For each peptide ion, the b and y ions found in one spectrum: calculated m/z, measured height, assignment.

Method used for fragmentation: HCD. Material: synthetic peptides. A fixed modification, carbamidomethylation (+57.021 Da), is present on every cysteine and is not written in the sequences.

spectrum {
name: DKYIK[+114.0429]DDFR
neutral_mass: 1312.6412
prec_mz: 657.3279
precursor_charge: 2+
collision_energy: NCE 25
• 322.19 [9999] "y2"
• 1070.53 [9198] "y7"
• 992.47 [7201] "b7"
• 907.46 [5497] "y6"
• 794.38 [5200] "y5"
• 599.81 [3601] "y8²⁺"
• 244.13 [2600] "b2"
• 407.19 [2400] "b3"
• 552.24 [1800] "y4"
• 535.77 [1700] "y7²⁺"
• 520.28 [1500] "b4"
• 437.21 [1300] "y3"
• 877.44 [1200] "b6"
• 762.41 [1000] "b5"
• 175.12 [500] "y1"
• 1139.54 [400] "b8"
• 454.24 [100] "y6²⁺"
}

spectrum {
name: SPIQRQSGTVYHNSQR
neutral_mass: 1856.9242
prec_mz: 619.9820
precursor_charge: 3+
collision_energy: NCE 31
• 641.31 [9999] "y5"
• 804.37 [8461] "y6"
• 504.25 [6923] "y4"
• 321.16 [5385] "y5²⁺"
• 402.69 [5385] "y6²⁺"
• 837.43 [5385] "y14²⁺"
• 1054.56 [4614] "b10"
• 780.88 [3845] "y13²⁺"
• 955.50 [3845] "b9"
• 1217.63 [3845] "b11"
• 175.12 [2307] "y1"
• 390.21 [2307] "y3"
• 478.25 [2307] "b9²⁺"
• 677.85 [2307] "b12²⁺"
• 185.09 [1538] "b2"
• 903.44 [1538] "y7"
• 854.45 [769] "b8"
}

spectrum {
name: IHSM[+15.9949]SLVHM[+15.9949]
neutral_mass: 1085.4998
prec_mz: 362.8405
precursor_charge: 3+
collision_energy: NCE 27
• 402.18 [9999] "y3"
• 303.11 [6401] "y2"
• 338.18 [4899] "b3"
• 251.15 [3999] "b2"
• 572.25 [3300] "b5"
• 485.22 [1700] "b4"
• 515.26 [1300] "y4"
• 166.05 [1200] "y1"
• 602.30 [1100] "y5"
• 487.22 [700] "y8²⁺"
• 243.11 [600] "b4²⁺"
• 286.63 [400] "b5²⁺"
• 258.14 [300] "y4²⁺"
• 685.33 [300] "b6"
}

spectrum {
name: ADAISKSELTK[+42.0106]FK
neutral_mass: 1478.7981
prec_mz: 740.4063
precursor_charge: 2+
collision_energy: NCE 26
• 647.37 [9999] "y11²⁺"
• 1109.62 [8100] "y9"
• 894.49 [7001] "y7"
• 258.11 [5297] "b3"
• 555.31 [3100] "y9²⁺"
• 1022.59 [2500] "y8"
• 611.86 [2099] "y10²⁺"
• 294.18 [1899] "y2"
• 565.33 [1700] "y4"
• 371.19 [1500] "b4"
• 807.46 [1400] "y6"
• 464.29 [1300] "y3"
• 678.42 [1200] "y5"
• 704.89 [1200] "y12²⁺"
• 147.11 [1000] "y1"
• 1186.63 [900] "b11"
• 458.22 [700] "b5"
• 673.35 [600] "b7"
• 802.39 [600] "b8"
• 1222.70 [600] "y10"
• 1333.70 [600] "b12"
• 511.80 [500] "y8²⁺"
• 586.32 [500] "b6"
• 915.48 [500] "b9"
• 187.07 [400] "b2"
• 1016.53 [400] "b10"
}

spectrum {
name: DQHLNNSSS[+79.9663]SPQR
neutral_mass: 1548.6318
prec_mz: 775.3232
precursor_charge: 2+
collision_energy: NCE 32
• 381.15 [9999] "b3"
• 653.78 [6098] "y11²⁺"
• 494.24 [5000] "b4"
• 400.23 [3300] "y3"
• 1169.49 [3300] "y10"
• 1056.41 [2400] "y9"
• 175.12 [1200] "y1"
}

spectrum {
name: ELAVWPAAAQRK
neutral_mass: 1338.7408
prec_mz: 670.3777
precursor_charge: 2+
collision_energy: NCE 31
• 741.44 [9999] "y7"
• 927.52 [4299] "y8"
• 314.17 [3501] "b3"
• 413.24 [1400] "b4"
• 243.13 [1300] "b2"
• 464.26 [1200] "y8²⁺"
• 371.22 [1100] "y7²⁺"
• 1026.58 [800] "y9"
• 599.32 [700] "b5"
• 1097.62 [700] "y10"
• 644.38 [600] "y6"
• 147.11 [400] "y1"
• 549.31 [400] "y10²⁺"
• 573.35 [400] "y5"
• 502.31 [300] "y4"
• 513.80 [300] "y9²⁺"
}

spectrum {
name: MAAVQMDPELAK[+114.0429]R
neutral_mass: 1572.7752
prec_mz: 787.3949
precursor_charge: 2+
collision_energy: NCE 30
• 827.47 [9999] "y6"
• 274.12 [4899] "b3"
• 1073.54 [3798] "y8"
• 1201.60 [3798] "y9"
• 942.50 [3401] "y7"
• 203.08 [1600] "b2"
• 373.19 [1200] "b4"
• 488.29 [700] "y3"
• 501.25 [600] "b5"
• 601.38 [600] "y4"
• 175.12 [500] "y1"
• 1300.67 [500] "y10"
• 414.24 [400] "y6²⁺"
• 417.26 [400] "y2"
• 632.29 [300] "b6"
• 747.32 [300] "b7"
• 1371.70 [300] "y11"
• 650.84 [200] "y10²⁺"
• 730.42 [200] "y5"
• 686.36 [100] "y11²⁺"
}

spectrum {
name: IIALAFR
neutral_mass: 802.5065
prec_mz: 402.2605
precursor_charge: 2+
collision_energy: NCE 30
• 577.35 [9999] "y5"
• 690.43 [1700] "y6"
• 506.31 [1300] "y4"
• 175.12 [1200] "y1"
• 227.18 [1200] "b2"
• 393.22 [800] "y3"
• 298.21 [400] "b3"
• 322.19 [300] "y2"
}

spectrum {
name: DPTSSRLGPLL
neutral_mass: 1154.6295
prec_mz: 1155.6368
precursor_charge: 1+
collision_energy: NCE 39
• 1040.61 [9999] "y10"
• 314.13 [1400] "b3"
• 342.24 [800] "y3"
• 213.09 [500] "b2"
• 644.30 [500] "b6"
• 399.26 [400] "y4"
• 842.51 [400] "y8"
• 401.17 [300] "b4"
• 668.45 [300] "y6"
• 755.48 [300] "y7"
• 245.19 [200] "y2"
• 943.56 [200] "y9"
• 488.20 [100] "b5"
• 512.34 [100] "y5"
}

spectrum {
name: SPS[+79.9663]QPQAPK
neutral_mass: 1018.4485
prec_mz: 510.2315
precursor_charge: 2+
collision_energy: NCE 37
• 540.31 [9999] "y5"
• 244.17 [6298] "y2"
• 185.09 [3701] "b2"
• 315.20 [3100] "y3"
• 147.11 [1300] "y1"
• 270.66 [900] "y5²⁺"
• 466.72 [900] "y8²⁺"
• 835.37 [800] "y7"
• 443.26 [500] "y4"
• 668.37 [500] "y6"
• 352.09 [300] "b3"
}

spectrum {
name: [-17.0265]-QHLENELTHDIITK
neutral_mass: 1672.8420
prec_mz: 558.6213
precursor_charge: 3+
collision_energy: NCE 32
• 249.10 [9999] "b2"
• 600.77 [7001] "b10²⁺"
• 734.31 [3601] "b6"
• 248.16 [3300] "y2"
• 362.18 [2900] "b3"
• 827.46 [2900] "y7"
• 147.11 [2600] "y1"
• 363.71 [2300] "y6²⁺"
• 656.84 [2300] "y11²⁺"
• 713.38 [2300] "y12²⁺"
• 726.41 [2099] "y6"
• 589.36 [1800] "y5"
• 605.27 [1700] "b5"
• 491.22 [1600] "b4"
• 414.23 [1200] "y7²⁺"
• 361.24 [700] "y3"
• 474.33 [700] "y4"
• 847.39 [600] "b7"
• 367.66 [500] "b6²⁺"
• 940.55 [500] "y8"
• 470.78 [400] "y8²⁺"
• 535.30 [400] "y9²⁺"
• 543.25 [400] "b9²⁺"
• 1313.61 [400] "b11"
• 1200.53 [300] "b10"
• 1183.63 [200] "y10"
}

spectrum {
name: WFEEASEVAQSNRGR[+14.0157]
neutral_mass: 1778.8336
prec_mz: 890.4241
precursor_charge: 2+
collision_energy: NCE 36
• 594.81 [9999] "y11²⁺"
• 659.33 [7499] "y12²⁺"
• 334.15 [6098] "b2"
• 451.25 [5200] "y8²⁺"
• 797.38 [3999] "y14²⁺"
• 463.20 [3601] "b3"
• 723.85 [3501] "y13²⁺"
• 189.13 [2900] "y1"
• 802.43 [2900] "y7"
• 1117.57 [2800] "y10"
• 559.29 [2700] "y10²⁺"
• 1188.61 [1200] "y11"
• 901.50 [1100] "y8"
• 592.24 [1000] "b4"
• 1446.69 [800] "y13"
• 1030.54 [700] "y9"
• 663.28 [600] "b5"
}